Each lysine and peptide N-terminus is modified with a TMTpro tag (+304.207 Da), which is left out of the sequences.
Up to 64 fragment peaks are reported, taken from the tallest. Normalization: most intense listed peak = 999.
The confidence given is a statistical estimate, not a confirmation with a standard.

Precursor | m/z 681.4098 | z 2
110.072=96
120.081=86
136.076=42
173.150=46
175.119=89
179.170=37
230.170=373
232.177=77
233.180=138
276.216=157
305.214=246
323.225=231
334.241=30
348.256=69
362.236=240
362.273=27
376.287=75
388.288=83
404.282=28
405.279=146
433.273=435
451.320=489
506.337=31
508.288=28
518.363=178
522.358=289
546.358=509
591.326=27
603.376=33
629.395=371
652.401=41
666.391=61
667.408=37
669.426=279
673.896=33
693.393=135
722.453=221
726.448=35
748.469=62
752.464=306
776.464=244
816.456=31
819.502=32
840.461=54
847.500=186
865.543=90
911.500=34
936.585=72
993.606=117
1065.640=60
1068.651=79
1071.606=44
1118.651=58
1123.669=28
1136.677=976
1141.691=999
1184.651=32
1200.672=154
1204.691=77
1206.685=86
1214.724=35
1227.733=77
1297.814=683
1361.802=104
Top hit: GALM(ox)FAK 99%
Modified residues: oxidation on M4
Precursor error: +1.2 ppm
Bond coverage: 6 of 6
Taxon: Homo sapiens
Identified fragments:
- 546.36: b3
- 451.32: y1
- 433.27: b2
- 629.40: b4-CH4SO
- 752.46: y4-CH4SO
- 522.36: y2
- 669.43: y3
- 305.21: tag ion
- 776.46: b5-CH4SO
- 362.24: b1
- 847.50: b6-CH4SO
- 518.36: a3
- 405.28: a2
- 693.39: b4
- 865.54: y5-CH4SO
- 120.08: immonium F
- 936.59: y6-CH4SO
- 840.46: b5
- 652.40: y3-NH3
- 911.50: b6
- 816.46: y4
- 334.24: a1

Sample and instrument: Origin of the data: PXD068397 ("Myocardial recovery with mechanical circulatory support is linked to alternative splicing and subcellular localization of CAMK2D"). Sample source (organism): Homo sapiens. Protease for the digest: trypsin. Run on Q Exactive HF-X. Peaks come from MaxQuant's processed lists, in which most multiply charged fragments are given as 1+.